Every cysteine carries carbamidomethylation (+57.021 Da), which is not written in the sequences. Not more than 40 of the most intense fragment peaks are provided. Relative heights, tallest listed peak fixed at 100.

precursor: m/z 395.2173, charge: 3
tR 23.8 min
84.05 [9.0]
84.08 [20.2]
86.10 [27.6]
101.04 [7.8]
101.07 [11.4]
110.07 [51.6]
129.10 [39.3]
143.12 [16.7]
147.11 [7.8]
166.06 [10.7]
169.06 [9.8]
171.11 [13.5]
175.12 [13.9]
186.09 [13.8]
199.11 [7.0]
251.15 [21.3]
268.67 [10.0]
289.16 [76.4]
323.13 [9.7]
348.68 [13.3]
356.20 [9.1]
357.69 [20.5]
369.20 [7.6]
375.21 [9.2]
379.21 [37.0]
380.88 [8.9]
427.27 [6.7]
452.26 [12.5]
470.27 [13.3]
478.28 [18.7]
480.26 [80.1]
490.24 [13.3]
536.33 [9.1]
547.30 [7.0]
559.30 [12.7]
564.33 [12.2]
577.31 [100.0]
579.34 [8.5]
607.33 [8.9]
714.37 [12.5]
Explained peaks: y1+ +R 175.12; y3+ +GF 379.21; y4+ +T 480.26; y5+ +P 577.31; y5++ 289.16; y6+ +H 714.37; y6++ 357.69; y8++ +KI 478.28; b1+ +[+43.0058]-G 101.04; b4+ +QKI 470.27; b5+ +H 607.33; y5-H2O+ 559.30; y6-H2O++ 348.68; b4-H2O+ 452.26; a5+ 579.34; int PT-CO 171.11; int PT 199.11; int IH 251.15; Q-NH3 immonium 84.05; K-NH3 immonium 84.08; L/I immonium 86.10; Q immonium 101.07; H immonium 110.07
Likeliest peptide: [+43.0058]-GQKIHPTGFR [likely, 65%]; GQK[+43.0058]IHPTGFR [unlikely, 20%]
The fragments leave the site open.
Observed mass: 1182.630 Da

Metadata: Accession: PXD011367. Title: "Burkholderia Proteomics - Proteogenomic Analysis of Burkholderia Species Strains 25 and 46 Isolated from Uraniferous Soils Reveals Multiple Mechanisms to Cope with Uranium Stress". The sample analysed here came from Burkholderia sp. H5.7(2011). Conditions of this sample: strain: SRS-46; genome: SAMN08567954; material: cells; treatment: uranyl nitrate; dose: 1000 µM uranium; time: 1 day; medium: 4 M medium with 0.04% yeast extract. Enzyme: trypsin. The instrument used was Q Exactive.